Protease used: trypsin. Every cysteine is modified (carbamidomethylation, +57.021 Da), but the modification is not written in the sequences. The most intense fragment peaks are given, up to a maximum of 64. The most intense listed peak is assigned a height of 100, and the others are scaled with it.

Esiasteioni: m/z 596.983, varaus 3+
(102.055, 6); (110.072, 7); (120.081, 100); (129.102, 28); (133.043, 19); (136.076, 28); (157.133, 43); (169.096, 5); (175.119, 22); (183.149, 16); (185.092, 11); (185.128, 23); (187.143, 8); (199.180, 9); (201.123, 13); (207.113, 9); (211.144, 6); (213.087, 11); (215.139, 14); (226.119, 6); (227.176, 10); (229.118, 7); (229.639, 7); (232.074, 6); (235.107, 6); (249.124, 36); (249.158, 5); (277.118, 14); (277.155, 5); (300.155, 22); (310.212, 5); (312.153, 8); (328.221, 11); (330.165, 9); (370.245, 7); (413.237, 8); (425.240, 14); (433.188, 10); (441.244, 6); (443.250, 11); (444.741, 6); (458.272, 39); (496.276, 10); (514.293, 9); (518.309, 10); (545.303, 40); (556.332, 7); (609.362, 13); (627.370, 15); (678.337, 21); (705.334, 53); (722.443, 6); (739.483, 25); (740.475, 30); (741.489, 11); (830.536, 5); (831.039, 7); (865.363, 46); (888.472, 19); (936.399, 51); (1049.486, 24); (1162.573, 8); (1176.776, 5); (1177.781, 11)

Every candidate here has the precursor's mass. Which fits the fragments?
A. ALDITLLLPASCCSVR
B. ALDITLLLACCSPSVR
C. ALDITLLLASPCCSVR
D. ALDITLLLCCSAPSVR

Answer: B

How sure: secure, 99%
Fragment assignments: 705.334 = y6; 936.399 = y8; 865.363 = y7; 157.133 = a2; 545.303 = y5; 458.272 = y4; 1049.486 = y9; 185.128 = b2; 300.155 = b3; 175.119 = y1; 133.043 = imm C(cam); 627.370 = b6; 215.139 = internal-IT; 201.123 = internal-LD-CO; 609.362 = b6-H2O; 185.092 = internal-SP; 328.221 = internal-ITL; 443.250 = internal-LDIT; 496.276 = b5-H2O; 227.176 = internal-LL; 433.188 = y7++; 199.180 = internal-LL-CO; 330.165 = internal-DIT; 187.143 = internal-IT-CO; 312.153 = internal-DIT-H2O; 413.237 = b4; 1162.573 = y10; 229.118 = internal-LD; 229.639 = y4++; 441.244 = y4-NH3; 722.443 = b7-H2O; 232.074 = internal-AC; 310.212 = internal-ITL-H2O